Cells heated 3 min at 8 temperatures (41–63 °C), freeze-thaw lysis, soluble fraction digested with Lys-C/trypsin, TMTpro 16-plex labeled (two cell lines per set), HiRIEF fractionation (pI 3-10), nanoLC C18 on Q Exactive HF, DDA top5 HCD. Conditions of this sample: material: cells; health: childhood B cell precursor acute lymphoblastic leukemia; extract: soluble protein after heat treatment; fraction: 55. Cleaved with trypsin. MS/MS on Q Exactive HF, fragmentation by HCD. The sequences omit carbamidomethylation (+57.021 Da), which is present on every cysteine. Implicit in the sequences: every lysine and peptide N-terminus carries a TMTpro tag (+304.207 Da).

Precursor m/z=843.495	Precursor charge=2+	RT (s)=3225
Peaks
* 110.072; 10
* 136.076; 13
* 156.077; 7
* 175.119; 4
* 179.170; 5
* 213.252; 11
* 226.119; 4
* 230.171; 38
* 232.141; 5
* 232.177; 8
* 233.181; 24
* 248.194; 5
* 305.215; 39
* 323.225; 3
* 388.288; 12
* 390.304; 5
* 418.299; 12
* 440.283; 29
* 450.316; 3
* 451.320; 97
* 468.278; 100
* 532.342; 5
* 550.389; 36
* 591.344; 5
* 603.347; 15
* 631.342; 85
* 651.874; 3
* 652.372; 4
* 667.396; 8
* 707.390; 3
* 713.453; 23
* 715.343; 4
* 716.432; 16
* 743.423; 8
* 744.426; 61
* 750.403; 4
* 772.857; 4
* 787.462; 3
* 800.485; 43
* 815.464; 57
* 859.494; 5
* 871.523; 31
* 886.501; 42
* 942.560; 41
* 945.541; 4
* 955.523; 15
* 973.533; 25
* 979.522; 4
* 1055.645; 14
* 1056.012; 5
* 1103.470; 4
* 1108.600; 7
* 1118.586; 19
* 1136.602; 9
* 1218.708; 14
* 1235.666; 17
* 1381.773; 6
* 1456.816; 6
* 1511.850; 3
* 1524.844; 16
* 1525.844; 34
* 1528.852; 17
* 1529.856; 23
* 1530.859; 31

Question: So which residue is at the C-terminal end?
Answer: Lysine (K)

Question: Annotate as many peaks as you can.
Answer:
y1: 451.320
y2: 550.389
y3: 713.453
y4: 800.485
y5: 871.523
y6: 942.560
y7: 1055.645
y8: 1218.708
b1: 468.278
b2: 631.342
b3: 744.426
b4: 815.464
b5: 886.501
b6: 973.533
b7: 1136.602
b8: 1235.666
b6-H2O: 955.523
b7-H2O: 1118.586
a1: 440.283
a2: 603.347
a3: 716.432
a6: 945.541
a7: 1108.600
imm. Y: 136.076
tag ion: 305.215

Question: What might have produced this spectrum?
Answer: {"YYIAASYVK": "almost certain"}